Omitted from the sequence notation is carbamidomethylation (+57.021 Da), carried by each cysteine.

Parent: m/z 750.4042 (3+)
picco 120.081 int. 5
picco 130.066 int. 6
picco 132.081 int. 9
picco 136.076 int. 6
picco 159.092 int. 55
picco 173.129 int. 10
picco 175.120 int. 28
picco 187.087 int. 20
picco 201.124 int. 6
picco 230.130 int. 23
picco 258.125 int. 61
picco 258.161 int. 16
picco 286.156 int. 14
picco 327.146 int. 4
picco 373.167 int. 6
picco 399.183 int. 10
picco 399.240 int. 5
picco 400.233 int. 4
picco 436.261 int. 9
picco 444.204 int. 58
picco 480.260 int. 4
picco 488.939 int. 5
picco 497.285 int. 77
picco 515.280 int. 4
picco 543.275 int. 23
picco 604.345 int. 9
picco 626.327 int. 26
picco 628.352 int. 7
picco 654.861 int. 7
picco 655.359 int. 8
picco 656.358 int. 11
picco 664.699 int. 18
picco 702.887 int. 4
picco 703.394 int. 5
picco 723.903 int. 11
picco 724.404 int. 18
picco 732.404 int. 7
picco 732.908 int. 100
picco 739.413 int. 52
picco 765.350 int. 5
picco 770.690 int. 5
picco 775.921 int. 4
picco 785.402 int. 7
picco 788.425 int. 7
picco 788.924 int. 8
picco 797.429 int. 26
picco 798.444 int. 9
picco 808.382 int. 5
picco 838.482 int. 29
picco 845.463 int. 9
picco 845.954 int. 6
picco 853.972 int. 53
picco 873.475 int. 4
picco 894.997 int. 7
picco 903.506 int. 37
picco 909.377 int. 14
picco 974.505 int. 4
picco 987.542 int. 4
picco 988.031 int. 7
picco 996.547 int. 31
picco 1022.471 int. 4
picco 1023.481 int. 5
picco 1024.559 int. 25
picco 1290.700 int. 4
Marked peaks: 175.120 is y1 +R, 436.261 is y7^2+, 732.908 is y13^2+, 797.429 is y14^2+ +E, 853.972 is y15^2+ +L, 903.506 is y16^2+ +V, 996.547 is y17^2+ +W, 664.699 is y17^3+, 258.125 is b2 +AW, 444.204 is b3 +W, 543.275 is b4 +V, 656.358 is b5 +L, 785.402 is b6 +E, 723.903 is y13-H2O^2+, 788.425 is y14-H2O^2+, 788.924 is y14-NH3^2+, 845.463 is y15-NH3^2+, 894.997 is y16-NH3^2+, 987.542 is y17-H2O^2+, 988.031 is y17-NH3^2+, 230.130 is a2, 515.280 is a4, 258.161 is int WV-CO, 286.156 is int WV, 373.167 is int WW, 399.240 is int WVL, 159.092 is imm. W, 724.404 is y13-H2O^2+ isotope
Matches:
* AWWVLEPPGARDVEAQLRR, fairly high
Chemical formula: C102H157N31O27
Precursor mass error: +1.9 ppm
Explained intensity: 61%
Bonds covered: 7 of 18
Protein match: Baculoviral IAP repeat-containing protein 7 (BIRC7, Q96CA5)
Location: 227-245
Neutral mass: 2248.191 Da
Stretches of unproven order: A1-W2, P7-D12, V13-R18

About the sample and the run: The sample under study is from Homo sapiens. Proteolysis was carried out with trypsin. Fragmentation type: HCD.